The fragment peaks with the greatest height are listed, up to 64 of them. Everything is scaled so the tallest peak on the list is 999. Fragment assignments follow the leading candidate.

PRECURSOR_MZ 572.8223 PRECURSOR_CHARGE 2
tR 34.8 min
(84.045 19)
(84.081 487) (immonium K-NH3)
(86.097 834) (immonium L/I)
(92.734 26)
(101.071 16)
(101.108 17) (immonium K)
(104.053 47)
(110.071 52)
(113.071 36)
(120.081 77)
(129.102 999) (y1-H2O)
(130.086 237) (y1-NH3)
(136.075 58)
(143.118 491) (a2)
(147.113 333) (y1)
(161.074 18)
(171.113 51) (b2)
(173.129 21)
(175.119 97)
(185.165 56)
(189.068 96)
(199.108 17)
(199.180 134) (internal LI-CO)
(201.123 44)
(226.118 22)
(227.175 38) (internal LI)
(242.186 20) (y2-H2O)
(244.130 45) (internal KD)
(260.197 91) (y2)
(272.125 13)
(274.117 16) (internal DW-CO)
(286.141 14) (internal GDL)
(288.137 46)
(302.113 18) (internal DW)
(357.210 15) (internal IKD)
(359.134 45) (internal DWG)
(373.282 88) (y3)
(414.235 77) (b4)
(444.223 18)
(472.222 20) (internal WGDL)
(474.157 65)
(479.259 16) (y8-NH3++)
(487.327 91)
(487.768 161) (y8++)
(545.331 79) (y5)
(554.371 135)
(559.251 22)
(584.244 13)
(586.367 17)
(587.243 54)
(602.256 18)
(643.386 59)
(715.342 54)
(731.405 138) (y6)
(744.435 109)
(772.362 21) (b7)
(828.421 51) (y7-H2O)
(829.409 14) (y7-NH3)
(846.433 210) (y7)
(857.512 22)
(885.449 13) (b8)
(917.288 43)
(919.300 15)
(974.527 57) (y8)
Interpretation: GIKDWGDLIK
Confidence: very strong
Molecular formula: C53H85N13O15
Precursor error: +1.1 ppm
Explained intensity: 76%
Bond coverage: 7 of 9
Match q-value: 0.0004
Neutral mass: 1143.630 Da
Stretches of unproven order: G1-I2, G6-D7
Another precursor seems to contribute: GMVLTGGGALLR (2+, m/z 572.83): y1 175.119, b2 189.068, b3 288.137, y6 586.367, y7 643.386, y8 744.435

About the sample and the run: For digestion, trypsin was used. The instrument used was Q Exactive.